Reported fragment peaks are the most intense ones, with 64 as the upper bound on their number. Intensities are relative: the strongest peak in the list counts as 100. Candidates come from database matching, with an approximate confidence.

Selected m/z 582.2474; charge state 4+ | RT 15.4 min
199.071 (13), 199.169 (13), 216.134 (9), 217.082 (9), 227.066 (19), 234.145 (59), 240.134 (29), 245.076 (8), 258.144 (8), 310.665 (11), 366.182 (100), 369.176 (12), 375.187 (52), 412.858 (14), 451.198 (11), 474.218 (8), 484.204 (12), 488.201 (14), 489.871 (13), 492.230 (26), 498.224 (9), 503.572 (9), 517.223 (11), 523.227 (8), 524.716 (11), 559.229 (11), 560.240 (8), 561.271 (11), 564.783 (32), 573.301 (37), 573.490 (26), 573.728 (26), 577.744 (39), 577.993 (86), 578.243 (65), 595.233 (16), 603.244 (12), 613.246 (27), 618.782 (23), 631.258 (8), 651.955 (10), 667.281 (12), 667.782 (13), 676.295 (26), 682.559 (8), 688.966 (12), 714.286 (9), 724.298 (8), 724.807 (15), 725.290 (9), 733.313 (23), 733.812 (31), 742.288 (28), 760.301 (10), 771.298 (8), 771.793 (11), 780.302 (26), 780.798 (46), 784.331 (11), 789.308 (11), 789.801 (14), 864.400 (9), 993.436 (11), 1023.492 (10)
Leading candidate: EDEKEETNDDKEDEKEESK
Estimated probability: 99%
Also possible: none
Formula: C91H144N24O47
Error: -0.5 ppm
Backbone bonds with an ion: 13 of 18
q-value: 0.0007
Precursor neutral mass: 2324.960 Da
Residues whose order the peaks leave open: E1-D2, E3-E5, S18-K19
Interpreted peaks: 216.134 [y2-H2O]; 217.082 [a2]; 227.066 [b2-H2O]; 234.145 [y2]; 240.134 [internal-EK-H2O]; 245.076 [b2]; 258.144 [internal-EK]; 310.665 [y5++]; 366.182 [y6-H2O++]; 375.187 [y6++]; 412.858 [y10+++]; 451.198 [y11+++]; 474.218 [y4-H2O]; 484.204 [b4-H2O]; 488.201 [b8++]; 492.230 [y4]; 561.271 [y9++]; 577.744 [p-H2O++++]; 577.993 [p-NH3++++]; 578.243 [p-NH3++++ 13C]; 613.246 [b5-H2O]; 618.782 [y10++]; 631.258 [b5]; 667.281 [b11++]; 667.782 [y11-NH3++]; 676.295 [y11++]; 724.807 [y12-NH3++]; 733.313 [y12++]; 733.812 [y12++ 13C]; 742.288 [b6-H2O]; 760.301 [b6]; 780.302 [b13-H2O++]; 780.798 [b13-NH3++]; 789.308 [b13++]; 864.400 [y7]; 993.436 [y8]

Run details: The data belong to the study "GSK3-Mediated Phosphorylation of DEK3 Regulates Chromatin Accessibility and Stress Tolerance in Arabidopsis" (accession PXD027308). Species sampled: Arabidopsis thaliana. Recorded for this sample: material: seedling nuclei; time: 10 days old; genotype: DEK3-GFP wild type; treatment: GFP immunoprecipitation; extract: anti-GFP pull-down of cross-linked nuclear extract. Protein digestion was performed with trypsin. Instrument and fragmentation method: Q Exactive, HCD.